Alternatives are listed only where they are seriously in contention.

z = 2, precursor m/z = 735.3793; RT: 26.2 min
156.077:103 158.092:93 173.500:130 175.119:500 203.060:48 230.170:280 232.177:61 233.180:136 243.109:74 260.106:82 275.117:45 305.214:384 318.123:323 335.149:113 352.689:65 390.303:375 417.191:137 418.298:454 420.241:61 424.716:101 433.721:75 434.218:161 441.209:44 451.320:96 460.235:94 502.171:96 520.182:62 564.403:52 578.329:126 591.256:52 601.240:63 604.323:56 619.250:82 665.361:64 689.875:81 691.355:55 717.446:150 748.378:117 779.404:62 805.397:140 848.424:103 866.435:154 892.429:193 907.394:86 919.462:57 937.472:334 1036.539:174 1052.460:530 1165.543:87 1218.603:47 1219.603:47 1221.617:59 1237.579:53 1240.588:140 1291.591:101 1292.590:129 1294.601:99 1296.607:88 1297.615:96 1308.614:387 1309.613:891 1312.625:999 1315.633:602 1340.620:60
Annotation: 175.119 = y(1) +R | 335.149 = y(2) +C[Carbamidomethyl] | 434.218 = y(3) +V | 604.323 = y(5) +AV | 691.355 = y(6) +S | 748.378 = y(7) +G | 805.397 = y(8) +G | 892.429 = y(9) +S | 1052.460 = y(10) +C[Carbamidomethyl] | 418.298 = b(1) +[TMTpro]-I | 578.329 = b(2) +C[Carbamidomethyl] | 665.361 = b(3) +S | 779.404 = b(5) +GG | 866.435 = b(6) +S | 937.472 = b(7) +A | 1036.539 = b(8) +V | 158.092 = y(1)-NH3 | 318.123 = y(2)-NH3 | 417.191 = y(3)-NH3 | 848.424 = b(6)-H2O | 919.462 = b(7)-H2O | 390.303 = a(1) | 305.214 = cleaved tag
Ranking: {"[TMTpro]-IC[Carbamidomethyl]SGGSAVVC[Carbamidomethyl]R": "99%"}
Mods: a TMTpro tag on the N-terminus, carbamidomethylation on C2 and carbamidomethylation on C10; Formula: C53[13C]7H105N17[15N]2O19S2; Monoisotopic mass: 1468.7451 Da; Precursor mass error: -0.7 ppm; Intensity explained: 44%; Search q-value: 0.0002

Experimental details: The sample analysed here came from Rattus norvegicus. Sample conditions: material: whole brain. Peptides were generated by digestion with trypsin. Instrument: Orbitrap Fusion, HCD.